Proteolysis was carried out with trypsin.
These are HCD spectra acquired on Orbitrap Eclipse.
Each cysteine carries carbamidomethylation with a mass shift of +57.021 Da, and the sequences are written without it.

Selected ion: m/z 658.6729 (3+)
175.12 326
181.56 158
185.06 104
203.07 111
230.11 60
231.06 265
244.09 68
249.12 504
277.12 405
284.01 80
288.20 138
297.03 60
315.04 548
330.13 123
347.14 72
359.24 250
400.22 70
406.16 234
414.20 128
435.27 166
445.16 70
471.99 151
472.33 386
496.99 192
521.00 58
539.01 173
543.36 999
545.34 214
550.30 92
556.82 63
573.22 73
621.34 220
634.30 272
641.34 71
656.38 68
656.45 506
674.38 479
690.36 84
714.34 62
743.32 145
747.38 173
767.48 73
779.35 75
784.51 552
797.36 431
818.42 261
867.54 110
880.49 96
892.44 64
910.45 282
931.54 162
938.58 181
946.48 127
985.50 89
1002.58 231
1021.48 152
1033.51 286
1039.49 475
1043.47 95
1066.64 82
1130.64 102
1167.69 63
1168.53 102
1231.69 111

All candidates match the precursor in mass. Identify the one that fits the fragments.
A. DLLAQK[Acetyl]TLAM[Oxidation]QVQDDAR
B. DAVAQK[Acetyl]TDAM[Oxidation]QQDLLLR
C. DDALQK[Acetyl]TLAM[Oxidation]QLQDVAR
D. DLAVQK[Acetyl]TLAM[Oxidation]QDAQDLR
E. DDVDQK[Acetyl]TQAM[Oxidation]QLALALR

E - DDVDQK[Acetyl]TQAM[Oxidation]QLALALR.

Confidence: confident, 99%
Peak labels:
175.12	y1 +R
288.20	y2 +L
359.24	y3 +A
472.33	y4 +L
543.36	y5 +A
656.45	y6 +L
784.51	y7 +Q
931.54	y8 +M[Oxidation]
1002.58	y9 +A
1130.64	y10 +Q
1231.69	y11 +T
231.06	b2 +DD
330.13	b3 +V
445.16	b4 +D
573.22	b5 +Q
743.32	b6 +K[Acetyl]
1043.47	b9 +TQA
767.48	y7-NH3
867.54	y8-CH4SO
938.58	y9-CH4SO
1066.64	y10-CH4SO
1167.69	y11-CH4SO
203.07	a2
347.14	QAM[Oxidation] internal
400.22	QK[Acetyl]T internal
414.20	DQK[Acetyl] internal
Probably mixed in: GLLSQAIGCIER (2+), giving y5 634.30, y6 747.38, y7 818.42, y8 946.48, y9 1033.51